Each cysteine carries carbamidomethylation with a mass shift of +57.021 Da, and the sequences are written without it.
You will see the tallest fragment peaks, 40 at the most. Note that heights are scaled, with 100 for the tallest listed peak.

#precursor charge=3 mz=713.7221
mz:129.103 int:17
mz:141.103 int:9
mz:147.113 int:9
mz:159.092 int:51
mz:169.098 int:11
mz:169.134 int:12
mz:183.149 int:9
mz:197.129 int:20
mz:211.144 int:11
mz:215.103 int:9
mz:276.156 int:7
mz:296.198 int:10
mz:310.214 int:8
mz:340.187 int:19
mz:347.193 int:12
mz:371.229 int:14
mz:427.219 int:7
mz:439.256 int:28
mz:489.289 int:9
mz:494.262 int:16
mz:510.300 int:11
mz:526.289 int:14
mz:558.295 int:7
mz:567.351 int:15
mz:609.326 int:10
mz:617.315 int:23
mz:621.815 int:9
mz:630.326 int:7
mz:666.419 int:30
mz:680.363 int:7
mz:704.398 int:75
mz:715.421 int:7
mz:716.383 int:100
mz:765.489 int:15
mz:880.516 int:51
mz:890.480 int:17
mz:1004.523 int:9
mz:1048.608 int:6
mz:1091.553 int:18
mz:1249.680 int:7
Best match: KLEPVVVDPASNWPLFAEK (confidence 99%)
PTMs: none
Molecular formula: C101H155N23O28
Monoisotopic mass: 2138.1412 Da
Mass error: +1.5 ppm
Cleavages seen: 14 of 18
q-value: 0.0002
Residues the ladder does not order: K1-E3, P4-V5, P14-L15
Peaks accounted for: 129.103 y1-H2O | 141.103 internal-PA-CO | 147.113 y1 | 159.092 imm. W | 169.098 internal-PA | 169.134 internal-PV-CO | 183.149 internal-PL-CO | 197.129 internal-PV | 211.144 internal-PL | 215.103 internal-VD | 276.156 y2 | 296.198 internal-PVV | 340.187 internal-LEP | 347.193 y3 | 371.229 b3 | 439.256 internal-LEPV | 489.289 b9++ | 494.262 y4 | 558.295 internal-PLFAE | 567.351 b5 | 621.815 y11-NH3++ | 630.326 y11++ | 666.419 b6 | 704.398 y6 | 765.489 b7 | 880.516 b8 | 890.480 y7 | 1004.523 y8 | 1048.608 b10 | 1091.553 y9 | 1249.680 b12

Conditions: Proteins were cut into peptides with trypsin. Data were collected with HCD fragmentation on Q Exactive HF.